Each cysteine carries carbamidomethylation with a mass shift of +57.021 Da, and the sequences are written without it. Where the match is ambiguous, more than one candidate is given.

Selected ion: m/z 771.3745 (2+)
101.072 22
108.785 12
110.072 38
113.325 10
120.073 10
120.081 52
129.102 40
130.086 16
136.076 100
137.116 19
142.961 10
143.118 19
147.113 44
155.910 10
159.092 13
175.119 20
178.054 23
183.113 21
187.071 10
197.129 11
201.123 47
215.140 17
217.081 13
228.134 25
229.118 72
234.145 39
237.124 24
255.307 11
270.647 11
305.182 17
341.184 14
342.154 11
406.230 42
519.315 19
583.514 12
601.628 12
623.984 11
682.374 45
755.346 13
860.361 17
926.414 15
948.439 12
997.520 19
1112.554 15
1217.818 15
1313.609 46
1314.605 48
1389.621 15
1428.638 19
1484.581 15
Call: INSDDSN(deam)LYLTASK, very high, 99%
Chemical formula: C65H104N16O27
Mass error: +5.7 ppm
Bonds covered: 10 of 13
From protein: Ras-related protein Rab-34 (RAB34, Q9BZG1)
Residues: 239-252
Taxon: Homo sapiens
Precursor neutral mass: 1540.734 Da
Annotated peaks: 129.102 [y1-H2O]; 130.086 [y1-NH3]; 136.076 [imm. Y]; 147.113 [y1]; 228.134 [b2]; 234.145 [y2]; 305.182 [y3]; 406.230 [y4]; 519.315 [y5]; 682.374 [y6]; 860.361 [b8]; 997.520 [y9]; 1112.554 [y10]; 1314.605 [y12]; 1428.638 [y13]

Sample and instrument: The sample originates from Homo sapiens. Experimental condition: material: prostate tissue (FFPE radical prostatectomy); extract: whole cell protein extract, SAX fractionated; method: Super-SILAC spike-in reference, Q Exactive. The protease here was trypsin. Acquired with HCD fragmentation.